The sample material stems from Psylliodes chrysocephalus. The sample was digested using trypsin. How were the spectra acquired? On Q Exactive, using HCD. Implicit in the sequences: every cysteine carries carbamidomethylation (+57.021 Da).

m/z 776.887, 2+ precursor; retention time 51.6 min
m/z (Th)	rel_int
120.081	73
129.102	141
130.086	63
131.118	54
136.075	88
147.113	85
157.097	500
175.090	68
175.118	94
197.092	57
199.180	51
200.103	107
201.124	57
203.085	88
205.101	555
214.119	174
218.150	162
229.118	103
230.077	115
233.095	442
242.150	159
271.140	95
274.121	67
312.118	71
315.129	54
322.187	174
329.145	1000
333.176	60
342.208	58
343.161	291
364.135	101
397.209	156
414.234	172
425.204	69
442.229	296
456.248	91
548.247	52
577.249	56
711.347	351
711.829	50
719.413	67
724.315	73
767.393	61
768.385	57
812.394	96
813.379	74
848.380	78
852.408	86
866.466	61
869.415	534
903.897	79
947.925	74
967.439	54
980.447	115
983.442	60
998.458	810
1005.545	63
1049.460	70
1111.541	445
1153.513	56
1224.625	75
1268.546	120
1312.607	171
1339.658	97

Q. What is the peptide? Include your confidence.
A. {"VNDLIEGTPYEFR": "confident, 99%"}

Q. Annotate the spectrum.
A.
- b3, 329.145
- y8, 998.458
- y7, 869.415
- y9, 1111.541
- y5, 711.347
- b4, 442.229
- int(NDL), 343.161
- y2, 322.187
- b2, 214.119
- a4, 414.234
- int(ND), 230.077
- y8-H2O, 980.447
- int(DL), 229.118
- y11, 1339.658
- y6, 812.394
- y1, 175.118
- int(NDLI), 456.248
- imm(Y), 136.075
- y10, 1224.625
- imm(F), 120.081
- b3-NH3, 312.118
- b4-NH3, 425.204
- int(DL-CO), 201.124
- b2-NH3, 197.092

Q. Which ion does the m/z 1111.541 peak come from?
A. The ion y9 gives the peak at m/z 1111.541; it corresponds to the last 9 residues (IEGTPYEFR), charge 1+.

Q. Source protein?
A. non-specific serine/threonine protein kinase (PSYICH_LOCUS4557, A0A9P0CR31), residues 5193 to 5205.

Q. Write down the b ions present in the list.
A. b2, b3 and b4.

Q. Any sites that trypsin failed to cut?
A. Zero missed sites.